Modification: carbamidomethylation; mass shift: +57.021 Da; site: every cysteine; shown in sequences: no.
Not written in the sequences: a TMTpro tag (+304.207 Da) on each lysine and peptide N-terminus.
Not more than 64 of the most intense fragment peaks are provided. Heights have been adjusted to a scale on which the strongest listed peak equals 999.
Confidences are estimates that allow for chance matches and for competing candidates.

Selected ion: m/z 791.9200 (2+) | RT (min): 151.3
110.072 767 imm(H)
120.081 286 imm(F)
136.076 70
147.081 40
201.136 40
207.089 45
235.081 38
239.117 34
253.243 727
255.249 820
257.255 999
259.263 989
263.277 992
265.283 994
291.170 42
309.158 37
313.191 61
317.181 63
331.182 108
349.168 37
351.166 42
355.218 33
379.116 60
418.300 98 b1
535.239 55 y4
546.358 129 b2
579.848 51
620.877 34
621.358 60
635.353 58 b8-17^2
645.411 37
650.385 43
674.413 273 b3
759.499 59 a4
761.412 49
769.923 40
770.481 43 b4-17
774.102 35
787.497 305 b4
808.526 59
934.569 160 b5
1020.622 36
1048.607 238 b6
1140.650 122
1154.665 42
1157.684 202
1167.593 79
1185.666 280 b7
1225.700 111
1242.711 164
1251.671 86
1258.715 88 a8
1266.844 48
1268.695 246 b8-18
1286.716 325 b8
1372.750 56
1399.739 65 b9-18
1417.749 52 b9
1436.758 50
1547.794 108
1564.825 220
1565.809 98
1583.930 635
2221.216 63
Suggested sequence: LQQLFNHTMF
Chance of being right: 0.99
Mods: only the fixed ones | Elemental formula: C67[13C]7H112N16[15N]2O18S | Calculated monoisotopic mass: 1581.8298 Da | Explained intensity: 29%

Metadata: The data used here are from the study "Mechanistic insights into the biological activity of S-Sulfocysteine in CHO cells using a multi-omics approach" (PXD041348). The sample was obtained from Cricetulus griseus. The study examines how S-sulfocysteine, a cysteine derivative used in feeds, is taken up and metabolized by antibody-producing CHO-K1 GS cells during a fed-batch process. Cells fed cysteine or S-sulfocysteine were sampled over culture days for metabolomics and TMT-based proteomics. These runs are high-pH fractions of one TMT-multiplexed day-10 proteome sample. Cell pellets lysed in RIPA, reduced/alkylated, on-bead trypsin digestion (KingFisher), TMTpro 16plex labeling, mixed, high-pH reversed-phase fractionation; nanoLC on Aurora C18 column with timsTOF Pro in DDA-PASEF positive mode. Recorded for this sample: run type: fraction series; strain: CHO-K1 GS; material: cells; extract: tryptic peptides, high pH reversed-phase fraction; fraction: fraction 4. The enzyme used for digestion was trypsin. The spectra were recorded on timsTOF Pro.